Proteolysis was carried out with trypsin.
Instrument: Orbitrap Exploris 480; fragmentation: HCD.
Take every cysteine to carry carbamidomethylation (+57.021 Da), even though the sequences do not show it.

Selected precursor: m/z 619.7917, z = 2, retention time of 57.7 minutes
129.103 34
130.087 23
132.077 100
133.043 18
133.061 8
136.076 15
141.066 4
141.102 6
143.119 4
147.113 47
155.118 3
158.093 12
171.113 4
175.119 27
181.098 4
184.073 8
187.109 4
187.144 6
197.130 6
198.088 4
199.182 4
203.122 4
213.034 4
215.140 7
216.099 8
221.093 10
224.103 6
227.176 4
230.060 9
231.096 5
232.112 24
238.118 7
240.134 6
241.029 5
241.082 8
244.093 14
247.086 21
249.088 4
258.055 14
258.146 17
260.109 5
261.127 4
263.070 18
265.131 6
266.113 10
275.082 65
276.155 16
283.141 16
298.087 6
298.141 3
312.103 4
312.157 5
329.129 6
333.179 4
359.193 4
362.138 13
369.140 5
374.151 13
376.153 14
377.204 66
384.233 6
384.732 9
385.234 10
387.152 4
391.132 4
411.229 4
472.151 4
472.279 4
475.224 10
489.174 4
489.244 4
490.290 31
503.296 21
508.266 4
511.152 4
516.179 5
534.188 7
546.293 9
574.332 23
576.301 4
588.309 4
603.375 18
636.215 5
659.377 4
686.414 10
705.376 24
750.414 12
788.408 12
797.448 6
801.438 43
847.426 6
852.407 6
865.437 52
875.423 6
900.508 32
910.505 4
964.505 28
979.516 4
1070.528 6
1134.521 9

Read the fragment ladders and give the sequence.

Precursor (2+) at m/z 619.7917: neutral mass 1237.569 Da.

y fragments, read from the C-terminus, starting with one water and one proton (19.018):
y1 147.113: +128.095 = K
y2 276.155: +129.042 = E
y3 377.204: +101.049 = T
y4 490.290: +113.086 = L/I
y5 603.375: +113.085 = L/I
y6 750.414: +147.039 = M(+15.99)
y7 865.437: +115.023 = D
y8 964.505: +99.068 = V
Last y -> MH+ (whole peptide): 274.07 = a mass that would fit C(+57.02) + N

The b series is read from the N-terminus and starts from a proton (1.007):
b2 275.082: +274.075 = a mass that would fit C(+57.02) + N
b3 374.151: +99.069 = V
b4 489.174: +115.023 = D
b5 636.215: +147.041 = M(+15.99)

That gives (274.075 Da)VDM[+15.9949]LLTEK; these steps do not settle the rest. Each L may be isoleucine.

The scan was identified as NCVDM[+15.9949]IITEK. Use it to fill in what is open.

274.075 Da is NC[+57.0215], whose residues add up to 274.074.
The peptide's calculated mass is 1237.568 Da.

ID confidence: 0.99
Fragment annotation: y1 = 147.113 | y2 = 276.155 | y3 = 377.204 | y4 = 490.290 | y5 = 603.375 | y6 = 750.414 | y7 = 865.437 | y8 = 964.505 | b2 = 275.082 | b3 = 374.151 | b4 = 489.174 | b5 = 636.215 | y1-H2O = 129.103 | y1-NH3 = 130.087 | y2-H2O = 258.146 | y3-H2O = 359.193 | y4-H2O = 472.279 | y6-CH4SO = 686.414 | y7-CH4SO = 801.438 | y7-H2O = 847.426 | y8-CH4SO = 900.508 | b2-NH3 = 258.055 | b4-NH3 = 472.151 | a2 = 247.086 | int VDM[+15.9949] = 362.138 | int DM[+15.9949]I = 376.153 | int VDM[+15.9949]I = 475.224 | imm. C(cam) = 133.043